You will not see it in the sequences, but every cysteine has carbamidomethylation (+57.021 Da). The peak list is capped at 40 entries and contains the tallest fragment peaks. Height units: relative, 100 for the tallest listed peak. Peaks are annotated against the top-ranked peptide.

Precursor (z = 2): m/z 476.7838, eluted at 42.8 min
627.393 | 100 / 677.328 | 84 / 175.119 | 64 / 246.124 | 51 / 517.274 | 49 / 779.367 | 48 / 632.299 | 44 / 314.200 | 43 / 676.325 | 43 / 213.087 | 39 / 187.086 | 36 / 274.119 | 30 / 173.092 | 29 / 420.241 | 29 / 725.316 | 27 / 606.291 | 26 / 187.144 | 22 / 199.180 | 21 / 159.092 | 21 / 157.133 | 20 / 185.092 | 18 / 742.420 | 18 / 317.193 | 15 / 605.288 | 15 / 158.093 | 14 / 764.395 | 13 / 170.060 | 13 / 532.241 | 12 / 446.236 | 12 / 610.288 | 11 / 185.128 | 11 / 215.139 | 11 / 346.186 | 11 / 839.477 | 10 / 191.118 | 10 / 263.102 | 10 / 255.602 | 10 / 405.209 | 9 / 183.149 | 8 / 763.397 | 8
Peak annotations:
y1-NH3 158.093
y1 175.119
a2 183.149
y5 2+ 314.200
b4-H2O 405.209
y7 2+ 420.241
y5 627.393
y6 742.420
y7 839.477
Peptide matches:
1) LPDPNLKR (0.99)
Modified residues: none
Molecular formula: C42H73N13O12
Calculated monoisotopic mass: 951.5502 Da
Error: +3.0 ppm
Protein's organism: Ruegeria pomeroyi
Neutral mass: 951.553 Da
Order not shown by the fragments: P4-K7

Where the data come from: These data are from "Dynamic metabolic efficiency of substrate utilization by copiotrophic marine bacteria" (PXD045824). Species in the dataset: Alteromonas macleodii and Ruegeria pomeroyi DSS-3. Conditions of this sample: strain: DSS-3; material: cells; medium: glucose + acetate. Proteins were digested with trypsin. Instrument of acquisition: Orbitrap Fusion.